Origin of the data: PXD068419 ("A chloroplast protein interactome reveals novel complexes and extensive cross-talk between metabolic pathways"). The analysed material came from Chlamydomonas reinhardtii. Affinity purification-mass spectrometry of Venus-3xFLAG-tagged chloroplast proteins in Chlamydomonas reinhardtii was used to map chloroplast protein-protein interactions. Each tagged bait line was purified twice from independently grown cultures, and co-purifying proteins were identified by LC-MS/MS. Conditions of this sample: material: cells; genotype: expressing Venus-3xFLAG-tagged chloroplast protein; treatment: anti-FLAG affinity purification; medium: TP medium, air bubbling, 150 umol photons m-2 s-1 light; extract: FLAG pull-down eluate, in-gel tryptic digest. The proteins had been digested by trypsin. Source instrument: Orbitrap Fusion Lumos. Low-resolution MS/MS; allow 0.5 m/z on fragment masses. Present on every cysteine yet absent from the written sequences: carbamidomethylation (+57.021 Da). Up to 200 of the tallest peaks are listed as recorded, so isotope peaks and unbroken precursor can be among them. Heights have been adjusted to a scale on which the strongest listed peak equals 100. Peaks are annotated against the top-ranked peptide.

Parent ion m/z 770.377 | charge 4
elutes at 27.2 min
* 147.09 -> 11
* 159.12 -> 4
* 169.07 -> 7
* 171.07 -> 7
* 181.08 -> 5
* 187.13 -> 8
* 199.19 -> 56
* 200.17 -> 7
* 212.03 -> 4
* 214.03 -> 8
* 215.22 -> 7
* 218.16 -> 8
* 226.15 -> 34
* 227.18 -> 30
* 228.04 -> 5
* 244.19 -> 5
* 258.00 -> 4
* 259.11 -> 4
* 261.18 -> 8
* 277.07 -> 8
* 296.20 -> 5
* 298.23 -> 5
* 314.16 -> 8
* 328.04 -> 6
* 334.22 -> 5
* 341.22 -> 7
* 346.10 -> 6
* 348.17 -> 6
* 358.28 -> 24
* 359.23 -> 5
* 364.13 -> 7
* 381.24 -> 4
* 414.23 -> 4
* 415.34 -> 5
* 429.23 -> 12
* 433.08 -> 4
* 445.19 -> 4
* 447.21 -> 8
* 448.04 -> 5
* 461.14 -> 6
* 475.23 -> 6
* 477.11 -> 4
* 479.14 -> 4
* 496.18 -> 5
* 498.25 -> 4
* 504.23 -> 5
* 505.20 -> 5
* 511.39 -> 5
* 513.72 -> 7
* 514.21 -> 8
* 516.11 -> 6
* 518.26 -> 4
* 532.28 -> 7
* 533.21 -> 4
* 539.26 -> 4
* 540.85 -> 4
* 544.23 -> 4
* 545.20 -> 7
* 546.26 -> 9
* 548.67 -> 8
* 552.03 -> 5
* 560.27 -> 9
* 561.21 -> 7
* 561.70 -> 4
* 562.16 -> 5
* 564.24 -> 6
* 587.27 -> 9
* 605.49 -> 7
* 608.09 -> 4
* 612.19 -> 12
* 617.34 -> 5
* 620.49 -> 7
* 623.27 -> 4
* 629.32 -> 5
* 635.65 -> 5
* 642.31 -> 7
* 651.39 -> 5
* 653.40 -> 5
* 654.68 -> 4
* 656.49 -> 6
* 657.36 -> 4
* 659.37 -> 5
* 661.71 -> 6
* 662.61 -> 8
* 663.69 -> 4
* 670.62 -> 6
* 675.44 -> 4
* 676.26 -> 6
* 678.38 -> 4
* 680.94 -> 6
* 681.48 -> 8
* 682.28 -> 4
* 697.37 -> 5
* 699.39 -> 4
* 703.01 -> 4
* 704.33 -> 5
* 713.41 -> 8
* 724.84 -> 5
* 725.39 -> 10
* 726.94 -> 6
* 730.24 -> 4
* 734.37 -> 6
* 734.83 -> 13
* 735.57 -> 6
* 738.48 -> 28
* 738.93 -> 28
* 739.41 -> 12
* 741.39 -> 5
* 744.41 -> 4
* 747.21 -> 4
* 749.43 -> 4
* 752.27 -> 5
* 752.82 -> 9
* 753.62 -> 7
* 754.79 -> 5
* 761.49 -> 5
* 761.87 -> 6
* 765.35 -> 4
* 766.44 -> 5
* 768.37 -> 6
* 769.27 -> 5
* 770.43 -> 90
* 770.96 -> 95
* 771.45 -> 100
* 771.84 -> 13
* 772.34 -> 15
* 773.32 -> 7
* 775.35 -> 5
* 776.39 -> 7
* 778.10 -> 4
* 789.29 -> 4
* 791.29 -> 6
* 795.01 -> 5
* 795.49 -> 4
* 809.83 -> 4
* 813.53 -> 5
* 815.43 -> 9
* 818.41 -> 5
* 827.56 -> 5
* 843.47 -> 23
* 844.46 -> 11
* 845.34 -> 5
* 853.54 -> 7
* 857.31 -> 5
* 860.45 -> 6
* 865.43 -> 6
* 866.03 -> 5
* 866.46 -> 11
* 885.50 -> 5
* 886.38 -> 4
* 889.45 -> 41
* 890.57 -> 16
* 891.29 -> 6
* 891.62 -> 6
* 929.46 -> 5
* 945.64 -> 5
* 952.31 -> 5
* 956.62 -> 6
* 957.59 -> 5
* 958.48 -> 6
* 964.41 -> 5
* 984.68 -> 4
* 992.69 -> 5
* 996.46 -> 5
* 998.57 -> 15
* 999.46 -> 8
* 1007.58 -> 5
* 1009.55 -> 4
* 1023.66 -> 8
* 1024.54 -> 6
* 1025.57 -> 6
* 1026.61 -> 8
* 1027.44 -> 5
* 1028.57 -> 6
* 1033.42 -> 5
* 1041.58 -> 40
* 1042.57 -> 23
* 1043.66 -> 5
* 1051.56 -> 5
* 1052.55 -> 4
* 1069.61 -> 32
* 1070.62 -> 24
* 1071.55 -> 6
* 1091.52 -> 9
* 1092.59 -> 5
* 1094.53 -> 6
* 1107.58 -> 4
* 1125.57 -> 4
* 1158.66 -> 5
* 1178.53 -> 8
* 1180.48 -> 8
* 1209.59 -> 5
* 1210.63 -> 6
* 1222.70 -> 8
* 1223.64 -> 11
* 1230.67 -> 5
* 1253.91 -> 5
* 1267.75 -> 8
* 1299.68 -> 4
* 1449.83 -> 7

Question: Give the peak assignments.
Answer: 199.19 a2, 889.45 y8, 1069.61 b10, 1070.62 b10 M+1, 358.28 y3, 890.57 y8 M+1, 998.57 b9, 429.23 y4, 866.46 b8-H2O, 999.46 b9 M+1, 314.16 b3, 1026.61 y9, 1267.75 b12, 1222.70 y11, 261.18 y2, 768.37 y14²⁺, 244.19 y2-NH3, 775.35 y7-NH3, 296.20 b3-H2O, 359.23 y3 M+1, 813.53 b7, 1051.56 b10-H2O, 1027.44 y9 M+1, 1009.55 y9-NH3, 795.49 b7-H2O, 1107.58 y10-H2O, 1125.57 y10

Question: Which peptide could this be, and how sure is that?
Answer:
- LLSVERDANAPTM(ox)ESPEPVHPSFEAPKN (0.98)

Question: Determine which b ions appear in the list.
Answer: b3, b7, b9, b10 and b12.

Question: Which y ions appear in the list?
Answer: y2, y3, y4, y8, y9, y10, y11 and y14.